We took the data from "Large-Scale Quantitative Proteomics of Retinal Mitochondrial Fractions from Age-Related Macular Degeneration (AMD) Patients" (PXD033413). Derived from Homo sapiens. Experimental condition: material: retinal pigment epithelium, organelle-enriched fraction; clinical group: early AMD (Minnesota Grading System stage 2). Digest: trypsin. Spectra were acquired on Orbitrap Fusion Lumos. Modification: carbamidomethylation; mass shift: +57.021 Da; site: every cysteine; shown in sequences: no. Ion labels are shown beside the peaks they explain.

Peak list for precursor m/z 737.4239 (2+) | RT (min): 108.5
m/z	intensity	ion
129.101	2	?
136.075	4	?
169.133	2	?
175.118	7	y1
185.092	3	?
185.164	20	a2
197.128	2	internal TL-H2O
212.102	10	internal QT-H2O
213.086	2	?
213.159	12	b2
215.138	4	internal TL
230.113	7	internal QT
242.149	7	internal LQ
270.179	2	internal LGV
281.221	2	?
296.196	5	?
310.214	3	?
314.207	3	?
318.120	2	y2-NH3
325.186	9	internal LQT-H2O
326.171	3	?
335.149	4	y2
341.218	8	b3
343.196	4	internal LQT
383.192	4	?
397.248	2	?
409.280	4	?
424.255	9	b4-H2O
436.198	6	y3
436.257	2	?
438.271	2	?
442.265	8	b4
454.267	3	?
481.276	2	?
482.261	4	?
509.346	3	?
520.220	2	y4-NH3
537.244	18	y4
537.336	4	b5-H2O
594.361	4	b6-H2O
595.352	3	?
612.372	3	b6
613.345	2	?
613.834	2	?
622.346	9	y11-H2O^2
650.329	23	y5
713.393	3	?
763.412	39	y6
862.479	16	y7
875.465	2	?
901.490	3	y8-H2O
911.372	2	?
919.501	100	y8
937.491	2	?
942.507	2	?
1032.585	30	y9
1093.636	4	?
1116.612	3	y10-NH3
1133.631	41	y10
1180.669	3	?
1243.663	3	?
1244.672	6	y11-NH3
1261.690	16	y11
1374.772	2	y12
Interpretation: VLQTLGVLLTTCR
Match probability: 0.99
Elemental formula: C64H116N18O19S
Precursor mass error: -3.6 ppm
Intensity explained: 84%
Bond coverage: 12 of 12
Source protein: Nucleotide exchange factor SIL1 (SIL1, Q9H173)
Taxon: Homo sapiens
Neutral mass: 1472.833 Da
Residues the ladder does not order: none